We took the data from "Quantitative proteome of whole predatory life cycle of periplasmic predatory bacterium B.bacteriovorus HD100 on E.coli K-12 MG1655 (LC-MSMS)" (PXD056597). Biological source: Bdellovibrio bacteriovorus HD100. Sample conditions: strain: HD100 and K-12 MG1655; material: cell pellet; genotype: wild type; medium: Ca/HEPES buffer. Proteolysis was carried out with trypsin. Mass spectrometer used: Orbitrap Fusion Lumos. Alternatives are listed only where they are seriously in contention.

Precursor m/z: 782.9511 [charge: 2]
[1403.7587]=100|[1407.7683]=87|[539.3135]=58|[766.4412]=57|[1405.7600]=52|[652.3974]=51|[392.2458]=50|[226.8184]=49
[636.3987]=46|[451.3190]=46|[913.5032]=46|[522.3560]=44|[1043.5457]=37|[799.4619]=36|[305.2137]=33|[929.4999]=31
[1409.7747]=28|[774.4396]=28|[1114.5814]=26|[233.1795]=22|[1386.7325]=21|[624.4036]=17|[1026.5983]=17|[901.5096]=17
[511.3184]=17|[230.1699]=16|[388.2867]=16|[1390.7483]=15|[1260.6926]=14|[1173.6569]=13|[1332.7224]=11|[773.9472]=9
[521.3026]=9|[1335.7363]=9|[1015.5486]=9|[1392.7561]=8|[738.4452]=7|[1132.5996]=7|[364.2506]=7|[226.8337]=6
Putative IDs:
1) (tmtpro)-SFINYNAK(tmtpro) (confidence 99%)
PTMs: a TMTpro tag on the N-terminus and a TMTpro tag on K8; Share of listed intensity explained: 59%; Protein: Gliding-motility protein MglA (MglA, Q6MH29); Protein positions: 2-9; Protein's organism: Bdellovibrio bacteriovorus
Assigned peaks: tag ion (305.2137); a1+ (364.2506); b1+ (392.2458); y1+ (451.3190); a2+ (511.3184); b2-H2O+ (521.3026); y2+ (522.3560); b2+ (539.3135); a3+ (624.4036); y3+ (636.3987); b3+ (652.3974); a4+ (738.4452); b4+ (766.4412); parent-H2O++ (773.9472); parent-NH3++ (774.4396); y4+ (799.4619); a5+ (901.5096); y5+ (913.5032); b5+ (929.4999); a6+ (1015.5486); b6+ (1043.5457); b7+ (1114.5814); y7+ (1173.6569)